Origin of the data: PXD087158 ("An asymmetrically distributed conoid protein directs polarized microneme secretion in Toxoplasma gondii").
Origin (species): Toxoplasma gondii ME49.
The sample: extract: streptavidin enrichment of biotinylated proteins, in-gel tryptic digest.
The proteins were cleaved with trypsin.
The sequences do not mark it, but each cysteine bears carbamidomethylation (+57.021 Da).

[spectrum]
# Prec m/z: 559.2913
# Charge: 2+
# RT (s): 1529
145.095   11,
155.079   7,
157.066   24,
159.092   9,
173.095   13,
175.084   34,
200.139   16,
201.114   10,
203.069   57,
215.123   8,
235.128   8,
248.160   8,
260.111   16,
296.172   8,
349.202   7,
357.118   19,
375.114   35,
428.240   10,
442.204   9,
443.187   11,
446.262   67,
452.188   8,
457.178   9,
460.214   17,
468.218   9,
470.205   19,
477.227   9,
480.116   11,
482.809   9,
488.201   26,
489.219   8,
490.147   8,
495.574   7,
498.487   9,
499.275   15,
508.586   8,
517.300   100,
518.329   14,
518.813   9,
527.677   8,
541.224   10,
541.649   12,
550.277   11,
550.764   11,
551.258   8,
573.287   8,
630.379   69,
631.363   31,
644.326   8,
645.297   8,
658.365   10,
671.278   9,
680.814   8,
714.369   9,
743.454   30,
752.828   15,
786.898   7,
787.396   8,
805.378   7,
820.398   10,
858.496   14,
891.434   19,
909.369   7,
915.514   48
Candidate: SDGDLIAPTTK - 99%
Modified residues: none
Calculated monoisotopic mass: 1116.5663 Da
Mass error: +1.6 ppm
Share of listed intensity explained: 44%
Bonds covered: 8 of 10
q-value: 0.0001
Observed mass: 1116.568 Da
Fragment matches: 203.069 b2 | 248.160 y2 | 349.202 y3 | 375.114 b4 | 446.262 y4 | 488.201 b5 | 517.300 y5 | 550.277 prec-H2O²⁺ | 630.379 y6 | 743.454 y7 | 858.496 y8 | 915.514 y9